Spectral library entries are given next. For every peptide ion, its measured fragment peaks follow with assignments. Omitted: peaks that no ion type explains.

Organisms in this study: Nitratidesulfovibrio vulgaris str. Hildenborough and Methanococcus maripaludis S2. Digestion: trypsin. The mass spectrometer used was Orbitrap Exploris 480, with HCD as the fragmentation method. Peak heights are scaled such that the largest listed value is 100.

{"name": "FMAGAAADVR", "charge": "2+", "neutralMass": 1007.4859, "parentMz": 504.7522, "mass": [104.053, 120.081, 158.094, 175.120, 251.122, 257.162, 274.189, 279.117, 460.254, 531.290, 602.329, 659.350, 730.387], "RelativeIntensity": [4.0, 28.2, 4.0, 20.7, 55.9, 2.7, 40.3, 18.2, 4.1, 13.4, 7.9, 37.8, 100.0], "ion": ["imm M", "imm F", "y(1)-NH3", "y(1)", "a(2)", "y(2)-NH3", "y(2)", "b(2)", "y(4)", "y(5)", "y(6)", "y(7)", "y(8)"]}
Chance of being right: 99%

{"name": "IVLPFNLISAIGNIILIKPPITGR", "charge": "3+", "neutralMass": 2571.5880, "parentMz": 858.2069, "mass": [185.165, 213.160, 217.134, 245.129, 326.244, 359.172, 472.257, 585.340, 640.379, 684.408, 696.442, 749.793, 752.983, 768.474, 787.492, 832.019, 881.559, 888.563, 945.104, 994.643, 1002.127, 1075.667, 1107.728, 1124.188, 1180.732, 1391.880, 1663.030], "RelativeIntensity": [29.2, 64.6, 11.5, 8.3, 10.2, 26.9, 31.9, 16.5, 100.0, 5.9, 12.0, 18.0, 9.1, 33.8, 15.5, 48.7, 21.3, 36.2, 11.4, 25.5, 17.6, 7.9, 19.9, 38.2, 5.6, 14.0, 5.3], "ion": ["a(2)", "b(2)", "int PF-CO", "int PF", "b(3)", "int PFN", "int LPFN", "int PFNLI", "y(6)", "b(6)", "y(13)(2+)", "y(21)(3+)", "y(14)(2+)", "y(7)", "y(22)(3+)", "y(16)(2+)", "y(8)", "y(17)(2+)", "y(18)(2+)", "y(9)", "y(19)(2+)", "y(20)(2+)", "y(10)", "y(21)(2+)", "y(22)(2+)", "y(13)", "y(16)"]}
Chance of being right: 99%

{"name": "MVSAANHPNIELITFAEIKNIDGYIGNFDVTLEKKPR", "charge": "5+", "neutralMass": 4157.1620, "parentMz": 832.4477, "mass": [104.053, 120.081, 136.076, 203.122, 231.117, 272.173, 485.809, 582.779, 657.408, 702.390, 758.933, 840.792, 868.975, 871.543, 889.814, 923.498, 926.489, 983.028, 1040.056, 1085.638, 1104.101, 1149.966], "RelativeIntensity": [18.6, 7.7, 9.9, 75.3, 24.5, 7.2, 5.3, 4.9, 5.8, 16.7, 7.0, 5.2, 8.5, 8.9, 8.0, 12.8, 9.3, 100.0, 13.4, 6.1, 6.6, 6.2], "ion": ["imm M", "imm F", "imm Y", "a(2)", "b(2)", "y(2)", "y(8)(2+)", "b(11)(2+)", "y(5)", "y(12)(2+)", "y(13)(2+)", "y(22)(3+)", "y(15)(2+)", "y(7)", "y(23)(3+)", "y(24)(3+)", "y(16)(2+)", "y(17)(2+)", "y(18)(2+)", "y(9)", "y(19)(2+)", "y(30)(3+)"]}
Chance of being right: 99%

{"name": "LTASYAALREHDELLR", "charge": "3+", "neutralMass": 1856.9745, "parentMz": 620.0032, "mass": [110.072, 136.076, 175.120, 187.145, 197.129, 215.140, 530.332, 626.349, 661.865, 743.393, 786.914, 822.434, 864.444, 872.958], "RelativeIntensity": [13.3, 11.3, 19.1, 23.3, 14.5, 19.1, 13.2, 9.6, 21.0, 20.2, 42.9, 100.0, 8.0, 51.6], "ion": ["imm H", "imm Y", "y(1)", "a(2)", "b(2)-H2O", "b(2)", "y(4)", "y(10)(2+)", "y(11)(2+)", "y(12)(2+)", "y(13)(2+)", "y(14)(2+)", "y(15)-NH3(2+)", "y(15)(2+)"]}
Chance of being right: 99%

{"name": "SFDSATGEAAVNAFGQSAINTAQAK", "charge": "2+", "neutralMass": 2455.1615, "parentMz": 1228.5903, "mass": [129.103, 417.245, 518.292, 632.342, 745.419, 795.317, 816.458, 848.352, 866.348, 903.488, 919.380, 937.394, 1088.573, 1219.593, 1221.549, 1235.637, 1306.673, 1420.726, 1519.779, 1590.846, 1661.852], "RelativeIntensity": [27.2, 18.6, 15.8, 56.8, 18.0, 18.0, 17.2, 19.5, 22.0, 28.3, 22.1, 24.2, 75.4, 26.8, 16.8, 54.5, 36.4, 100.0, 40.7, 36.0, 19.8], "ion": ["y(1)-H2O", "y(4)", "y(5)", "y(6)", "y(7)", "b(8)", "y(8)", "b(9)-H2O", "b(9)", "y(9)", "b(10)-H2O", "b(10)", "y(11)", "p-H2O(2+)", "b(13)", "y(12)", "y(13)", "y(14)", "y(15)", "y(16)", "y(17)"]}
Chance of being right: 99%